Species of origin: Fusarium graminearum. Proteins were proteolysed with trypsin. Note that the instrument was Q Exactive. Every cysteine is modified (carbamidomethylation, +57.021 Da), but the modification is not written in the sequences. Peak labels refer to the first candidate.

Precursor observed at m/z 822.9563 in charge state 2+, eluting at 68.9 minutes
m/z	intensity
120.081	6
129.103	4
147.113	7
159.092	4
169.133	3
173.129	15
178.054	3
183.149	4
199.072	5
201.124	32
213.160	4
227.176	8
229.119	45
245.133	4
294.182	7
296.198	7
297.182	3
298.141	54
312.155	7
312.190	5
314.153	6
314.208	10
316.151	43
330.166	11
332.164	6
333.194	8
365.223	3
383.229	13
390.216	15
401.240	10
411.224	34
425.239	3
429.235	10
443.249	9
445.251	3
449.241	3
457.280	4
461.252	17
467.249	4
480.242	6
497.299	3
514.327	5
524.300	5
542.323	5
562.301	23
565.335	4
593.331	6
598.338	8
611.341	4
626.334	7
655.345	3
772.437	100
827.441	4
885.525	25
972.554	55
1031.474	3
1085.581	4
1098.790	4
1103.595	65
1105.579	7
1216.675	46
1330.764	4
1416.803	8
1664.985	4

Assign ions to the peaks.
129.103: y1-H2O, 147.113: y1, 159.092: imm(W), 201.124: a2, 227.176: internal IL, 229.119: b2, 245.133: internal LM, 296.198: internal SIL-H2O, 298.141: b3-H2O, 312.155: internal ESI-H2O, 314.153: internal LMS-H2O, 314.208: internal SIL, 316.151: b3, 330.166: internal ESI, 332.164: internal LMS, 333.194: y2, 383.229: internal PLTA, 390.216: y3, 401.240: a4, 411.224: b4-H2O, 429.235: b4, 443.249: internal ESIL, 445.251: internal SILM, 461.252: y4, 514.327: a5, 542.323: b5, 562.301: y5, 626.334: internal PLTAGW, 655.345: b6-H2O, 772.437: y7, 885.525: y8, 972.554: y9, 1085.581: y10-H2O, 1103.595: y10, 1216.675: y11, 1416.803: y13

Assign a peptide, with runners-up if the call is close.
VESILMSLPLTAGWK, very high

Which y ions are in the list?
y1, y2, y3, y4, y5, y7, y8, y9, y10, y11 and y13.